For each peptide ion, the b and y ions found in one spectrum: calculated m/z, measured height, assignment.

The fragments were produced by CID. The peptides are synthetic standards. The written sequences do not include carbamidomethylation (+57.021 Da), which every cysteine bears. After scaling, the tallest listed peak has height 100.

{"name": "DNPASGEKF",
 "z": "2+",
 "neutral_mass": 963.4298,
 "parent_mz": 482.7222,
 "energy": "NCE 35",
 "peakList": [[166.086, 19, "y_1"], [230.077, 36, "b_2"], [294.181, 16, "y_2"], [327.130, 3, "b_3"], [368.187, 67, "y_7²⁺"], [398.167, 14, "b_4"], [400.183, 16, "b_8²⁺"], [423.224, 3, "y_3"], [425.209, 10, "y_8²⁺"], [542.221, 1, "b_6"], [567.277, 26, "y_5"], [638.314, 6, "y_6"], [671.263, 16, "b_7"], [735.367, 100, "y_7"], [799.358, 22, "b_8"]]}

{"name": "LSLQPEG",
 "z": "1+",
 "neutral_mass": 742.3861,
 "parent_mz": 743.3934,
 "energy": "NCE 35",
 "peakList": [[302.135, 60, "y_3"], [314.207, 4, "b_3"], [430.193, 8, "y_4"], [442.266, 100, "b_4"], [539.319, 13, "b_5"], [543.277, 6, "y_5"], [630.309, 3, "y_6"], [668.361, 33, "b_6"]]}

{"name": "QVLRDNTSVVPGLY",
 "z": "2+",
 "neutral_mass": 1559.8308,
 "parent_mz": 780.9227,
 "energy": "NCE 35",
 "peakList": [[295.165, 2, "y_2"], [449.239, 65, "y_4"], [497.319, 5, "b_4"], [548.308, 17, "y_5"], [556.807, 3, "b_10²⁺"], [605.333, 2, "b_11²⁺"], [612.346, 2, "b_5"], [633.844, 5, "b_12²⁺"], [667.359, 2, "y_12²⁺"], [690.386, 61, "b_13²⁺"], [726.389, 1, "b_6"], [734.408, 1, "y_7"], [827.437, 1, "b_7"], [914.469, 1, "b_8"], [1013.537, 20, "b_9"], [1112.606, 100, "b_10"]]}

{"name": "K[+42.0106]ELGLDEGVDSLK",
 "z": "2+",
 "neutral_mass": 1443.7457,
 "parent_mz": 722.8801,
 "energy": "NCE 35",
 "peakList": [[260.197, 1, "y_2"], [300.155, 18, "b_2"], [347.229, 5, "y_3"], [374.198, 2, "y_7²⁺"], [413.239, 25, "b_3"], [414.211, 2, "b_7²⁺"], [462.256, 12, "y_4"], [470.261, 9, "b_4"], [488.253, 1, "y_9²⁺"], [492.256, 1, "b_9²⁺"], [516.764, 2, "y_10²⁺"], [561.324, 2, "y_5"], [573.306, 4, "y_11²⁺"], [583.345, 31, "b_5"], [593.285, 3, "b_11²⁺"], [618.346, 23, "y_6"], [637.827, 3, "y_12²⁺"], [649.827, 3, "b_12²⁺"], [698.372, 17, "b_6"], [747.388, 23, "y_7"], [827.415, 10, "b_7"], [862.415, 100, "y_8"], [884.436, 1, "b_8"], [975.499, 18, "y_9"], [983.504, 5, "b_9"], [1032.521, 57, "y_10"], [1098.531, 8, "b_10"], [1145.605, 66, "y_11"], [1185.563, 2, "b_11"], [1274.647, 2, "y_12"], [1298.647, 7, "b_12"]]}

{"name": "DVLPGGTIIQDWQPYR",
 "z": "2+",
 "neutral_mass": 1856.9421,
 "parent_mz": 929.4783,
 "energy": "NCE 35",
 "peakList": [[435.235, 9, "y_3"], [563.294, 3, "y_4"], [749.373, 3, "y_5"], [753.414, 2, "b_8"], [765.889, 100, "y_13²⁺"], [822.431, 17, "y_14²⁺"], [864.400, 4, "y_6"], [866.498, 3, "b_9"], [992.458, 6, "y_7"], [994.557, 2, "b_10"], [1105.542, 6, "y_8"], [1109.584, 1, "b_11"], [1218.627, 2, "y_9"], [1295.663, 2, "b_12"], [1423.722, 8, "b_13"], [1530.770, 5, "y_13"]]}

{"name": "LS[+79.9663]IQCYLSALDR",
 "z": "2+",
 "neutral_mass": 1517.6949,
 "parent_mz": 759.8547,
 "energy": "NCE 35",
 "peakList": [[281.090, 3, "b_2"], [290.146, 20, "y_2"], [394.174, 2, "b_3"], [403.230, 28, "y_3"], [419.227, 1, "y_7²⁺"], [474.267, 44, "y_4"], [499.242, 7, "y_8²⁺"], [522.232, 11, "b_4"], [561.299, 100, "y_5"], [563.271, 18, "y_9²⁺"], [619.814, 11, "y_10²⁺"], [674.383, 55, "y_6"], [682.263, 10, "b_5"], [703.313, 21, "y_11²⁺"], [837.446, 41, "y_7"], [845.326, 4, "b_6"], [958.410, 2, "b_7"], [997.477, 58, "y_8"], [1045.442, 2, "b_8"], [1116.479, 3, "b_9"], [1125.536, 31, "y_9"], [1229.564, 2, "b_10"], [1238.620, 6, "y_10"], [1344.591, 5, "b_11"]]}

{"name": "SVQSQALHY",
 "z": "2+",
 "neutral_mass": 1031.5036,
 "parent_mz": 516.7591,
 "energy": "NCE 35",
 "peakList": [[182.081, 2, "y_1"], [187.108, 14, "b_2"], [315.166, 12, "b_3"], [316.164, 2, "y_5²⁺"], [319.140, 26, "y_2"], [402.198, 4, "b_4"], [423.709, 100, "y_7²⁺"], [426.222, 8, "b_8²⁺"], [432.224, 11, "y_3"], [473.243, 2, "y_8²⁺"], [503.261, 21, "y_4"], [530.257, 6, "b_5"], [601.294, 6, "b_6"], [631.320, 7, "y_5"], [714.378, 13, "b_7"], [718.352, 38, "y_6"], [846.410, 39, "y_7"], [851.437, 6, "b_8"]]}

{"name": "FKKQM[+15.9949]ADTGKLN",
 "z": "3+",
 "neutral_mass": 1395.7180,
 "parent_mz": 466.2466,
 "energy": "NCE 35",
 "peakList": [[133.061, 2, "y_1"], [246.145, 7, "y_2"], [276.171, 14, "b_2"], [340.183, 2, "b_5²⁺"], [374.240, 2, "y_3"], [375.702, 12, "b_6²⁺"], [404.266, 5, "b_3"], [431.261, 21, "y_4"], [433.208, 69, "y_8²⁺"], [483.739, 10, "b_8²⁺"], [497.237, 7, "y_9²⁺"], [512.250, 7, "b_9²⁺"], [532.309, 45, "y_5"], [561.285, 100, "y_10²⁺"], [576.298, 38, "b_10²⁺"], [625.332, 50, "y_11²⁺"], [632.840, 50, "b_11²⁺"], [647.336, 29, "y_6"], [718.373, 10, "y_7"], [865.424, 5, "b_7"]]}

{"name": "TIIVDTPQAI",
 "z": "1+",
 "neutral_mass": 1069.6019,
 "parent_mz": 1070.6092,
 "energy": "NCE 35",
 "peakList": [[428.250, 52, "y_4"], [529.298, 12, "y_5"], [643.366, 17, "b_6"], [644.325, 9, "y_6"], [743.393, 10, "y_7"], [856.477, 12, "y_8"], [868.477, 10, "b_8"], [939.515, 100, "b_9"]]}

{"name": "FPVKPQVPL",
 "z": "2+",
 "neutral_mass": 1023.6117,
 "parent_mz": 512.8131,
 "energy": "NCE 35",
 "peakList": [[229.155, 66, "y_2"], [245.128, 4, "b_2"], [328.223, 4, "y_3"], [344.197, 3, "b_3"], [390.753, 3, "y_7²⁺"], [398.739, 5, "b_7²⁺"], [439.279, 27, "y_8²⁺"], [447.266, 19, "b_8²⁺"], [456.282, 6, "y_4"], [472.292, 5, "b_4"], [553.334, 5, "y_5"], [569.345, 1, "b_5"], [681.429, 6, "y_6"], [697.403, 4, "b_6"], [780.498, 14, "y_7"], [796.472, 100, "b_7"], [877.551, 2, "y_8"], [893.524, 1, "b_8"]]}